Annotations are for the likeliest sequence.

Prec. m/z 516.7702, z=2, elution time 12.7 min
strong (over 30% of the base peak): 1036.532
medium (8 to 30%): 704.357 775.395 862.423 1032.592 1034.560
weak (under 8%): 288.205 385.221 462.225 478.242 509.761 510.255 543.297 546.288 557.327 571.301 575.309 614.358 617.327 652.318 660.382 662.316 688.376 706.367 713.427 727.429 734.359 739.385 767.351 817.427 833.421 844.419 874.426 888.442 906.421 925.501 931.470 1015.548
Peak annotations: y2 (288.205); y4 (546.288); y5 (617.327); y6 (704.357); y7 (775.395); y8 (862.423); y8-H2O (844.419)
Rank 1: (+57.02)-ISASAEELR - high, 85%
PTMs: carbamidomethylation on the N-terminus
Theoretical neutral mass: 1031.5247 Da
Error: +1.1 ppm
Intensity explained: 26%
Bond coverage: 6 of 8
Source protein: Apolipoprotein A-IV (APOA4, P06727)
Species: Homo sapiens
Neutral mass: 1031.526 Da
Order not shown by the fragments: L8-R9

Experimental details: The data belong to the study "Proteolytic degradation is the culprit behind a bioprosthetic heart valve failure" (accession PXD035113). The sample was prepared from Homo sapiens. The proteins were cleaved with trypsin. Note that the instrument was maXis.